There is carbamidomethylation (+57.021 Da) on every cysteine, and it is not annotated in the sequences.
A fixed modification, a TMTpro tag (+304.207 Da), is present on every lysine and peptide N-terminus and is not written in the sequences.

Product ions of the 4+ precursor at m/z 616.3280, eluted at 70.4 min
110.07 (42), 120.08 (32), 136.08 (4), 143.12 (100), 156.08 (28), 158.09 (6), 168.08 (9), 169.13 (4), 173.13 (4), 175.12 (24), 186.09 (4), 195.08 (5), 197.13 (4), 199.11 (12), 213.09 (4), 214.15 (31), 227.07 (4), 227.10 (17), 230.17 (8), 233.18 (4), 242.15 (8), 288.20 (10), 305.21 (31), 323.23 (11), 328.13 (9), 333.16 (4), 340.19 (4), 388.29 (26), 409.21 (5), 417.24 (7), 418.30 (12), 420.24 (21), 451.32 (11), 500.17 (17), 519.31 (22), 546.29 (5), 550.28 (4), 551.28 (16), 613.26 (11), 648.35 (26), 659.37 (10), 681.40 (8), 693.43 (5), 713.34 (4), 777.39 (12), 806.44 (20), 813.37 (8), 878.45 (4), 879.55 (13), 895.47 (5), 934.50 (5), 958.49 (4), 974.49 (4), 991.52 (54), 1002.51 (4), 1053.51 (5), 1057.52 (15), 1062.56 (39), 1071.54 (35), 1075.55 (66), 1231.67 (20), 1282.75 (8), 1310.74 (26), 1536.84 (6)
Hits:
- DVEETKPELSLLGDGDH | almost certain
Error: -0.2 ppm
Cleavages seen: 12 of 16
Source protein: Isoamyl acetate-hydrolyzing esterase 1 homolog (Iah1, Q711G3)
Protein positions: 233-249
Taxon: Rattus norvegicus
Order taken from the database: P7-E8, S10-L11, G13-D14, G15-D16
Fragment annotation:
110.07 42 imm. H
120.08 32 ?
136.08 4 ?
143.12 100 ?
156.08 28 y1
158.09 6 ?
168.08 9 ?
169.13 4 ?
173.13 4 ?
175.12 24 ?
186.09 4 ?
195.08 5 ?
197.13 4 ?
199.11 12 ?
213.09 4 ?
214.15 31 ?
227.07 4 ?
227.10 17 ?
230.17 8 ?
233.18 4 ?
242.15 8 ?
288.20 10 ?
305.21 31 tag ion
323.23 11 ?
328.13 9 y3
333.16 4 ?
340.19 4 internal PEL
388.29 26 ?
409.21 5 ?
417.24 7 ?
418.30 12 ?
420.24 21 b1
451.32 11 ?
500.17 17 y5
519.31 22 b2
546.29 5 ?
550.28 4 ?
551.28 16 ?
613.26 11 y6
648.35 26 b3
659.37 10 ?
681.40 8 ?
693.43 5 ?
713.34 4 ?
777.39 12 b4
806.44 20 ?
813.37 8 y8
878.45 4 b5
879.55 13 ?
895.47 5 ?
934.50 5 ?
958.49 4 ?
974.49 4 ?
991.52 54 ?
1002.51 4 ?
1053.51 5 ?
1057.52 15 ?
1062.56 39 ?
1071.54 35 ?
1075.55 66 ?
1231.67 20 ?
1282.75 8 a6
1310.74 26 b6
1536.84 6 b8

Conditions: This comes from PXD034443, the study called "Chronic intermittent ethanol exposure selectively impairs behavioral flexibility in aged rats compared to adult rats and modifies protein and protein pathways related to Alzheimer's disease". The sample was sourced from Rattus norvegicus. Recorded for this sample: material: hippocampus; time: young adult (8 weeks old at start); tmt mix: ethanol gavage and water gavage rats; fraction: 14. Proteins were proteolysed with trypsin. Instrument: Q Exactive HF.